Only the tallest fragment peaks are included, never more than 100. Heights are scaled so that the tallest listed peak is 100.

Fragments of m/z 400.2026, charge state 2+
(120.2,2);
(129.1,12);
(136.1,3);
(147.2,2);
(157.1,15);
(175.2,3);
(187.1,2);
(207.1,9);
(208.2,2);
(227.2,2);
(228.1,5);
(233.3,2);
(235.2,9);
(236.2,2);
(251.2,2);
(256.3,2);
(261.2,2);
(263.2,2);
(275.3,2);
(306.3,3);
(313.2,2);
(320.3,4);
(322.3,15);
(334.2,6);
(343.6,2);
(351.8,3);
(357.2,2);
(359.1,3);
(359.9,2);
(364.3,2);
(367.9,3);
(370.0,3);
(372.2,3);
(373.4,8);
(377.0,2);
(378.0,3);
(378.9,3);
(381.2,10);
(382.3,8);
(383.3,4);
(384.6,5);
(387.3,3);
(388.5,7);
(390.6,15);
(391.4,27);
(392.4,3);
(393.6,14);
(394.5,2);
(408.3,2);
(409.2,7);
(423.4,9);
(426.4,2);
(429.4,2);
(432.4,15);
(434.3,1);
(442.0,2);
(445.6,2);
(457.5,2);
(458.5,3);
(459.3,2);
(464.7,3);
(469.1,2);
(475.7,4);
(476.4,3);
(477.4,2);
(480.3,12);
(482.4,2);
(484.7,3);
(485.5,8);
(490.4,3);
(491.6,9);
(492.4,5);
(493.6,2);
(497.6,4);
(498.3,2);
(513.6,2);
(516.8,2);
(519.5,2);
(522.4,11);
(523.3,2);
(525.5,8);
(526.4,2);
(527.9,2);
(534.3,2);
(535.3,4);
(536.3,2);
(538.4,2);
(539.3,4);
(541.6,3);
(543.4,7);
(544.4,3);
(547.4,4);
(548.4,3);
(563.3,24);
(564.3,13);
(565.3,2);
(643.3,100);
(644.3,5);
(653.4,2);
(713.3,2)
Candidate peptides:
1. GVYAFDK: good, 95%
Molecular formula: C38H54N8O11 | Theoretical neutral mass: 798.3912 Da | Precursor mass error: -0.7 ppm | Matched intensity: 35% | Backbone bonds with an ion: 4 of 6 | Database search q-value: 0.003
Ions assigned:
y3+ 409.2
y4+ 480.3
y5+ 643.3
y5++ 322.3
b2+ 157.1
b5+ 538.4
a2+ or y1-H2O+ 129.1
precursor-H2O++ 391.4
Imm-Y 136.1
y5+ 13C 644.3

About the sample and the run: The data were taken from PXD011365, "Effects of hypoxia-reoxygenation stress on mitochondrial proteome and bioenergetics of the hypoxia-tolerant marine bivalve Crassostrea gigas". The material is from Magallana gigas. Digest: trypsin. The fragment scans are low resolution (about ±0.5 m/z).